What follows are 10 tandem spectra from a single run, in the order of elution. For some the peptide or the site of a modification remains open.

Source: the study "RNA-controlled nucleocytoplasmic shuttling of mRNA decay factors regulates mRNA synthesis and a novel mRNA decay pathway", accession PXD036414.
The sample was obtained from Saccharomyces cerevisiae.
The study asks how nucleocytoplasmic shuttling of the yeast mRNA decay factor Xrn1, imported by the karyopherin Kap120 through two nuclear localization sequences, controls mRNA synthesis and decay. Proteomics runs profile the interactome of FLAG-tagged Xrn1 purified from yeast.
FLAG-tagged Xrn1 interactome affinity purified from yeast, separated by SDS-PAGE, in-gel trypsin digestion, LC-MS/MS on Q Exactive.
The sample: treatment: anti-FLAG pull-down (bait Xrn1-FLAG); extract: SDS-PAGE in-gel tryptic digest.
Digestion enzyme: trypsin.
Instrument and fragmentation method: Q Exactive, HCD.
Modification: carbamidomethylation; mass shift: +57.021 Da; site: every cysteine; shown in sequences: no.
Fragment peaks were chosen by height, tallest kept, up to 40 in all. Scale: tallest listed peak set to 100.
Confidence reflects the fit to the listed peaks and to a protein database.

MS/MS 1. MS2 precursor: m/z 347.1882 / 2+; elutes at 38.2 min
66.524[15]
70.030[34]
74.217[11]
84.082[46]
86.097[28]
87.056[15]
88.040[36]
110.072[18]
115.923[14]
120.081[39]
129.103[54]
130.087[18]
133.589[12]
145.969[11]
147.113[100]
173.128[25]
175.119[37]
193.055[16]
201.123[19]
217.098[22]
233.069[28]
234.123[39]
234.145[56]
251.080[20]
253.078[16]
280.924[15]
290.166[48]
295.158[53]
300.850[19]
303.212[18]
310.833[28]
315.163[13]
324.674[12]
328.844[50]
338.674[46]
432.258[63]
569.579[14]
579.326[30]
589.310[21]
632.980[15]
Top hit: no peptide assigned

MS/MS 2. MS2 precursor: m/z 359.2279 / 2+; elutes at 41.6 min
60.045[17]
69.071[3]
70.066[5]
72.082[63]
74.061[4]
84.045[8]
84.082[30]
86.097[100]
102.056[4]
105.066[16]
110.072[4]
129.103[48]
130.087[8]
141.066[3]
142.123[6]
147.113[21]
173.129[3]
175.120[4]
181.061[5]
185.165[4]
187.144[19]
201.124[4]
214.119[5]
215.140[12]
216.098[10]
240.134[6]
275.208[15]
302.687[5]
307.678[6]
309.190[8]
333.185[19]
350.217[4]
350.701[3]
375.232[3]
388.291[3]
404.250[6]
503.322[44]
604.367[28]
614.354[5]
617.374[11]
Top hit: unknown

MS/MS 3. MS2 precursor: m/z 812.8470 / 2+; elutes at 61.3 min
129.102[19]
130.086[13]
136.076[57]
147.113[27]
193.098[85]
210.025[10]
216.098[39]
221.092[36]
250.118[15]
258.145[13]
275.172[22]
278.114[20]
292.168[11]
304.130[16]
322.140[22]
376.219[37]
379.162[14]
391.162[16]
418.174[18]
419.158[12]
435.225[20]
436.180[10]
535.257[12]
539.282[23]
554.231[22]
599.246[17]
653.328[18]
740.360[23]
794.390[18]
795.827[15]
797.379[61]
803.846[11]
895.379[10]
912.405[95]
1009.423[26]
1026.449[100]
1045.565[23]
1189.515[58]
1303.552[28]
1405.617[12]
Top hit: unidentified

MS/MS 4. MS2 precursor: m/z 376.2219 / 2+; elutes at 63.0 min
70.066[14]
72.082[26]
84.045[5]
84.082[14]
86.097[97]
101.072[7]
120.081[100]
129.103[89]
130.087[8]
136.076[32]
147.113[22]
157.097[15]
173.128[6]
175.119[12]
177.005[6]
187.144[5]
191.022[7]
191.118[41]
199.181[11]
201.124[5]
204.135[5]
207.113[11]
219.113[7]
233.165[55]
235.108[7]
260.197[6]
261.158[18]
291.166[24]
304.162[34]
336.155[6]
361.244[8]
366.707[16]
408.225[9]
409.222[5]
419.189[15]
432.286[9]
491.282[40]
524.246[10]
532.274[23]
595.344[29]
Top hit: FITVSGK (confidence 50%); or GVYATLK (confidence 25%)
Matched peaks for the leading candidate: 72.082 imm(V) | 84.082 imm(K-NH3) | 86.097 imm(L/I) | 120.081 imm(F) | 129.103 y1-H2O | 130.087 y1-NH3 | 147.113 y1 | 173.128 int TV-CO | 201.124 int TV | 204.135 y2 | 233.165 a2 | 261.158 b2 | 291.166 y3 | 491.282 y5

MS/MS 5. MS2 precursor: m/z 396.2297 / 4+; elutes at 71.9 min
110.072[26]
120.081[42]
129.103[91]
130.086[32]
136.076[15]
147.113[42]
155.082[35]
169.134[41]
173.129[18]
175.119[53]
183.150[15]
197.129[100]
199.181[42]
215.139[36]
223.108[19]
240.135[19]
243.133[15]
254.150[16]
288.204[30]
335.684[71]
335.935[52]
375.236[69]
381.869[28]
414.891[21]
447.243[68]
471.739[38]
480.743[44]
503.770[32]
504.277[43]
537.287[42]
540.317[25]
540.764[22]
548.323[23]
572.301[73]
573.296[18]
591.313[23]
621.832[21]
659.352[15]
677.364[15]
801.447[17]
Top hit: EKPNALKPLSESLR (confidence 90%)
Matched peaks: 175.119 y1 | 240.135 b2-H2O | 288.204 y2 | 375.236 y3 | 504.277 y4 | 573.296 y5-H2O | 591.313 y5 | 801.447 y7

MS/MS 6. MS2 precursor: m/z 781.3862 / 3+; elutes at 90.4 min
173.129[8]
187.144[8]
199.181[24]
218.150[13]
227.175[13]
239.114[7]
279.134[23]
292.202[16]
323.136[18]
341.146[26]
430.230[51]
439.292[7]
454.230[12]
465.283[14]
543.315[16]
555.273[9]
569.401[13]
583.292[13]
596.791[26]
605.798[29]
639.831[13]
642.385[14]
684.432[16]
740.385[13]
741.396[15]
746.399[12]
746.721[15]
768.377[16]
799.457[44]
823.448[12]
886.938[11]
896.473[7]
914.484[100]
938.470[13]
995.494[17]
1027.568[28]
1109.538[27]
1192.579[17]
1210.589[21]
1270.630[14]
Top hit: (pyro)-QTQLQQNNYQNDELVIPDAK (confidence 90%)
Matched peaks: 218.150 y2 | 323.136 b3-H2O | 341.146 b3 | 430.230 y4 | 454.230 b4 | 543.315 y5 | 642.385 y6

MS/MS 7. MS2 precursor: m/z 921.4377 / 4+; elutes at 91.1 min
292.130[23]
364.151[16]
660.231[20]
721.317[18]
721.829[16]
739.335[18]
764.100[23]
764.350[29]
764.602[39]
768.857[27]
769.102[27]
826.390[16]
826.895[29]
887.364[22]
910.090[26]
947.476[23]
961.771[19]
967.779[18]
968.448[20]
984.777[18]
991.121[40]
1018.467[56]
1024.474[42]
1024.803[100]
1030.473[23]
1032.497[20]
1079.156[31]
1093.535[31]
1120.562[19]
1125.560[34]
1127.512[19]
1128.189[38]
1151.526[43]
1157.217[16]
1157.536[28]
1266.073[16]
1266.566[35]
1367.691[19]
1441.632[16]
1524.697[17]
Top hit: no peptide assigned

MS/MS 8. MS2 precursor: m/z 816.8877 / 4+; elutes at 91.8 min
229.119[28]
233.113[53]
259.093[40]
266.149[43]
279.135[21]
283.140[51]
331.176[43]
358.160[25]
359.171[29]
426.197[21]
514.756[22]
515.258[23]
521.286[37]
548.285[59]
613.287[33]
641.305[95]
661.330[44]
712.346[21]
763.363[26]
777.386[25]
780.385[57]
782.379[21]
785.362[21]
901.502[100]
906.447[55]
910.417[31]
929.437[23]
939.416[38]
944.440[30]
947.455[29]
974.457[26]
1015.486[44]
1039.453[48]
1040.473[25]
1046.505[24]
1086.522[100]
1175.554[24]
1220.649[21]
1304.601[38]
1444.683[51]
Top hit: none found

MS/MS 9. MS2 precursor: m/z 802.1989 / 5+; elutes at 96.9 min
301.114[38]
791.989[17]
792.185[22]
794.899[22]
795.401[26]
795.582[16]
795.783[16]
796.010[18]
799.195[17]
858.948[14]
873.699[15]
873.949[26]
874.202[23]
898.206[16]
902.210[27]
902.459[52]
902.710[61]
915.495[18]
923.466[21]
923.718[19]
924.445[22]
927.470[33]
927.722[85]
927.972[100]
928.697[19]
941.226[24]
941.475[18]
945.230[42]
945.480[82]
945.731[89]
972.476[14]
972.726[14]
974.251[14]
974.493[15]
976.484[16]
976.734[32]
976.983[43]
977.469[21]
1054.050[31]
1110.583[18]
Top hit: NDATNNQELDKNSTELLNYLKPKPLNDGYENISNK (confidence 60%)
Matched peaks: 301.114 b3 | 794.899 y14++ | 795.401 y14++ 13C | 858.948 y15++ | 915.495 y16++ | 924.445 y8 | 1054.050 y18++ | 1110.583 y19++

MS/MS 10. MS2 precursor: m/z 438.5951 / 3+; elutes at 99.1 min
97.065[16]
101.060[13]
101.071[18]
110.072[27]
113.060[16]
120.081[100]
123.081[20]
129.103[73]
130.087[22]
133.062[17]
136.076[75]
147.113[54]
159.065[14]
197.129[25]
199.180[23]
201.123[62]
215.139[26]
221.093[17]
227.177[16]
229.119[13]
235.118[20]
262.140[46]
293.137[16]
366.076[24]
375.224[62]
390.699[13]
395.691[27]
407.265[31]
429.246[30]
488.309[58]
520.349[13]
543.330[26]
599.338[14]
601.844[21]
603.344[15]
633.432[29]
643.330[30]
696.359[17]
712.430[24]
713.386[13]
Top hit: DLKLENILLDK (confidence 50%); or DLKLENLLLDK (confidence 50%)
Matched peaks for the leading candidate: 129.103 y1-H2O | 130.087 y1-NH3 | 147.113 y1 | 201.123 a2 | 229.119 b2 | 262.140 y2 | 375.224 y3 | 488.309 y4 | 543.330 y9++ | 599.338 b5 | 696.359 b6-NH3 | 713.386 b6